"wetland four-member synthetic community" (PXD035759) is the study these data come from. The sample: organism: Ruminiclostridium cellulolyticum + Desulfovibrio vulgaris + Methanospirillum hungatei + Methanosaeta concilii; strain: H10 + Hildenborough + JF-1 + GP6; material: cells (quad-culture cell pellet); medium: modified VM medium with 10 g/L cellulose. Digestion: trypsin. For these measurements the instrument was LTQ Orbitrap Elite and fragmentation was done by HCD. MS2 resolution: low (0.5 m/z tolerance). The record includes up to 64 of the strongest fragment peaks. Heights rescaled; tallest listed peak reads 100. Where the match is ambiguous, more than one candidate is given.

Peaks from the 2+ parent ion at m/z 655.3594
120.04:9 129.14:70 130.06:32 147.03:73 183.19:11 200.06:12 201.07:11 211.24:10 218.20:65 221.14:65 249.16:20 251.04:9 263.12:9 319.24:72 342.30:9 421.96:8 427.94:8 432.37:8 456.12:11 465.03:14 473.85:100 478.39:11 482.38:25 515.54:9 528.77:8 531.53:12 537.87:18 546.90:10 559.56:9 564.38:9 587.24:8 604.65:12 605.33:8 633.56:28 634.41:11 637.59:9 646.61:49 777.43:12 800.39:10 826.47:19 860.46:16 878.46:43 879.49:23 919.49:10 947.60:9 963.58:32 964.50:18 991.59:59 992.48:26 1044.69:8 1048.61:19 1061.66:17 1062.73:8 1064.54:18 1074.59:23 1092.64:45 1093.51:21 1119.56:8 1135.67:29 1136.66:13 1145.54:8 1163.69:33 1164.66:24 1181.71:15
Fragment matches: y1 (147.03), y2 (218.20), y3 (319.24), y4 (432.37), y9^2+ (473.85), y10 (1061.66), y10^2+ (531.53), b2 (249.16), b7 (777.43), b8 (878.46), b9 (991.59), b10 (1092.64), b10^2+ (546.90), b11 (1163.69), y1-H2O (129.14), b8-H2O (860.46), b10-H2O (1074.59), b11-H2O (1145.54), a2 (221.14), a11 (1135.67), precursor-H2O^2+ (646.61), imm. F (120.04), b8 isotope (879.49), b9 isotope (992.48), y10 isotope (1062.73), b10 isotope (1093.51), b11 isotope (1164.66)
Peptide matches:
* TFDGRLSTITAK	0.99
Modifications: none
Elemental formula: C57H96N16O19
Precursor mass error: +0.4 ppm
Taxon: Ruminiclostridium cellulolyticum
Peptide ends: one end was not made by the enzyme